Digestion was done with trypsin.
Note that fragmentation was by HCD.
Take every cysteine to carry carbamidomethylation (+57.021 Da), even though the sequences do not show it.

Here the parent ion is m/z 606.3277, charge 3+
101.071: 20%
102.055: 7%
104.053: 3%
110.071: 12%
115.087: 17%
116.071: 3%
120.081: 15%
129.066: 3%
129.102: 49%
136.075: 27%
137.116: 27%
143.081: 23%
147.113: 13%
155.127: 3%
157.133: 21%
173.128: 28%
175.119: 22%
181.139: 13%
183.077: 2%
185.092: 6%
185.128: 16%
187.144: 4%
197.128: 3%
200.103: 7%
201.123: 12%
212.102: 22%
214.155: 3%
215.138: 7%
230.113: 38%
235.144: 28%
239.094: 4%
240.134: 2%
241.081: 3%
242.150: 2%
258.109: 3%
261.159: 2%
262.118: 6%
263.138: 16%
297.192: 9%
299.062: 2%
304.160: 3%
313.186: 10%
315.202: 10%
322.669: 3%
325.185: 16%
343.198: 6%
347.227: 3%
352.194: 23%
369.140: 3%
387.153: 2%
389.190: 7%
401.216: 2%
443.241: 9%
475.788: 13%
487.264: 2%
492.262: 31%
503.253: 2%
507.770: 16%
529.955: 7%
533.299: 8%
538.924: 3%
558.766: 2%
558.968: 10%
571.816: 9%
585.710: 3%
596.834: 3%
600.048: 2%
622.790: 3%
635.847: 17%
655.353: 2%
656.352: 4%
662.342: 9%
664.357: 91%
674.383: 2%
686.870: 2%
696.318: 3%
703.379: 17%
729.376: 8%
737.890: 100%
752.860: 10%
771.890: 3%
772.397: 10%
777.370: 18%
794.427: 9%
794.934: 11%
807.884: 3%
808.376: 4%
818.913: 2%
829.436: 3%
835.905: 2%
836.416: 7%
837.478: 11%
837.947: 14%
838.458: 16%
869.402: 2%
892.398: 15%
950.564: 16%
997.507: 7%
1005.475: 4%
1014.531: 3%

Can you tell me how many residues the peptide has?
18 residues in total.

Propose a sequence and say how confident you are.
AASIFGGAKPVDTAARER
Confidence: 99%

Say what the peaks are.
101.07  int. GA-CO
102.06  imm E
115.09  a2
120.08  imm F
129.07  int. GA
143.08  b2
173.13  int. SI-CO
175.12  y1
197.13  int. PV
201.12  int. SI
212.10  b3-H2O
230.11  b3
261.16  int. IF
262.12  int. FGG
297.19  int. AKP
304.16  y2
315.20  a4
325.19  b4-H2O
343.20  b4
352.19  y6 2+
507.77  y9 2+
529.96  y15 3+
558.97  y16 3+
571.82  y10 2+
635.85  y12 2+
655.35  y13-H2O 2+
664.36  y13 2+
703.38  y6
729.38  y14-NH3 2+
737.89  y14 2+
794.43  y15 2+
794.93  y15 2+ M+1
829.44  y16-NH3 2+
837.95  y16 2+
997.51  y9-NH3
1014.53  y9